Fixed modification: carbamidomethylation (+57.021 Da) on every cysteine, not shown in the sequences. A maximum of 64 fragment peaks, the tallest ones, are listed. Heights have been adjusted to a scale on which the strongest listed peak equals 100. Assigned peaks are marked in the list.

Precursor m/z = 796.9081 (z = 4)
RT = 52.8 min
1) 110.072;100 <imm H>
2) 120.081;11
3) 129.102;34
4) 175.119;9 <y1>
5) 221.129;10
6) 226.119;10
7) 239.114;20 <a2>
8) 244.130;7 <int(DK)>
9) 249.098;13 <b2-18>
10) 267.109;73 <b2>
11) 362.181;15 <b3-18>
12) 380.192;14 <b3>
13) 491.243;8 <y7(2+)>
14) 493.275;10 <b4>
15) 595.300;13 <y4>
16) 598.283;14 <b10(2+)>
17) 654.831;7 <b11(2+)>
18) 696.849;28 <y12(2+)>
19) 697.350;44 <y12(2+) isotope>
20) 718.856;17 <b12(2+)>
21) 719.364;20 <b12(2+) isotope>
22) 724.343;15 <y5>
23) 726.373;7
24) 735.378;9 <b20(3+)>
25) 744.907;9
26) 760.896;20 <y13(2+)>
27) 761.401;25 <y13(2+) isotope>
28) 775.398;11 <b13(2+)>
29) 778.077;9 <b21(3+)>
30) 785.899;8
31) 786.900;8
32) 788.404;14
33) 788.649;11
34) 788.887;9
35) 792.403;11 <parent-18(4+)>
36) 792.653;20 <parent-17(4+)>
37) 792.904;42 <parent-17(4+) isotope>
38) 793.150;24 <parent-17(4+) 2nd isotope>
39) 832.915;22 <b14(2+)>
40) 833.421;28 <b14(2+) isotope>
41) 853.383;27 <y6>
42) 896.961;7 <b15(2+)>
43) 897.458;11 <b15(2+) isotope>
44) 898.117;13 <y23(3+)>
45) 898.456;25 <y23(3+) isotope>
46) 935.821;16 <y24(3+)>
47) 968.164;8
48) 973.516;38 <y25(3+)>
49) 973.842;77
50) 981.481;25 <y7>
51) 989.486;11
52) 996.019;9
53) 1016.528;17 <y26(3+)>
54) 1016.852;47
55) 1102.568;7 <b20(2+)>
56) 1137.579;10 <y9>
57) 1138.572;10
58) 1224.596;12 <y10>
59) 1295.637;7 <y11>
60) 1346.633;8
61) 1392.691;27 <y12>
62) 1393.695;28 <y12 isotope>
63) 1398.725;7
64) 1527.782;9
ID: HELLNSTREDLQLDKPASGVKEEWYAR
Assignment confidence: 99%
Not ruled out: none close
Modified residues: none
Monoisotopic mass: 3183.5949 Da
Matched intensity: 74%
Bond coverage: 18 of 26
Protein match: General transcription factor II-I (GTF2I, P78347)
Taxon: Homo sapiens
Measured neutral mass: 3183.603 Da
Residues the ladder does not order: N5-D10, G19-V20, W24-A26

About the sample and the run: Species sampled: Homo sapiens. Conditions of this sample: extract: whole proteome; method: triplex SILAC (light/medium/heavy), basic reversed-phase fractionation, Q Exactive; silac mix: light DMSO, medium lenalidomide 1 uM, heavy lenalidomide 10 uM; fraction: 05. Protease: trypsin. Precursors were fragmented using HCD.